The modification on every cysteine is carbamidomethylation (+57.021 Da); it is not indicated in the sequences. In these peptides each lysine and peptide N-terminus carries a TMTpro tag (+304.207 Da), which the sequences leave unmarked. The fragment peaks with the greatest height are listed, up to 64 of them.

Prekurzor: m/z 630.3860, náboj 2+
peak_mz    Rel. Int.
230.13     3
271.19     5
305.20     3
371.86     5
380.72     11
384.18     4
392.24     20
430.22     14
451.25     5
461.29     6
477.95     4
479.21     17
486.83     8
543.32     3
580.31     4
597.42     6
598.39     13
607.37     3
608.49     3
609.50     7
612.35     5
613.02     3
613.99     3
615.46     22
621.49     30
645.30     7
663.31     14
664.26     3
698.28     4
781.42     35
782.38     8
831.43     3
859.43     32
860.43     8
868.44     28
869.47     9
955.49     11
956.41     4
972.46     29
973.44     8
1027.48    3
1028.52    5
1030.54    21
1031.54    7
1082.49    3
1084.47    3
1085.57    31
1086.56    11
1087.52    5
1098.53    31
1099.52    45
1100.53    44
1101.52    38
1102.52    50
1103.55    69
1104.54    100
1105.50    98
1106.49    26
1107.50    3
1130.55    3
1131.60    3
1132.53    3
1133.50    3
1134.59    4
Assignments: y(5) (597.42); y(7) (781.42); y(8) (868.44); b(1) (392.24); b(2) (479.21); b(4) (663.31); b(6) (859.43); b(7) (972.46); b(8) (1085.57); y(2)-NH3 (271.19); y(3)-NH3 (384.18); y(5)-NH3 (580.31); b(2)-H2O (461.29); b(4)-H2O (645.30); b(7)-NH3 (955.49); a(2) (451.25); a(6) (831.43); prec-H2O^2 (621.49); b(4) isotope (664.26); y(7) isotope (782.38); b(6) isotope (860.43); y(8) isotope (869.47); b(7)-NH3 isotope (956.41); b(7) isotope (973.44); b(8) isotope (1086.56)
Candidate: SSPSPVILR (confidence 99%)
PTMs: only the fixed ones
Monoisotopic mass: 1258.7570 Da
Observed mass: 1258.757 Da

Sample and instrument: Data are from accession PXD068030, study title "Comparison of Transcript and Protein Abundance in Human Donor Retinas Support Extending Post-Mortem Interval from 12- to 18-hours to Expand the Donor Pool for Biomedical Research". The biological source of the sample is Homo sapiens. The sample: material: retina (macular punch inferior to fovea); mixed in multiplex: post-mortem interval 12 h and 18 h, 7 donors; fraction: high pH fraction 23% acetonitrile. Enzyme used for proteolysis: trypsin. Data were collected with CID fragmentation on Orbitrap Eclipse. The fragment scans are low resolution (about ±0.5 m/z).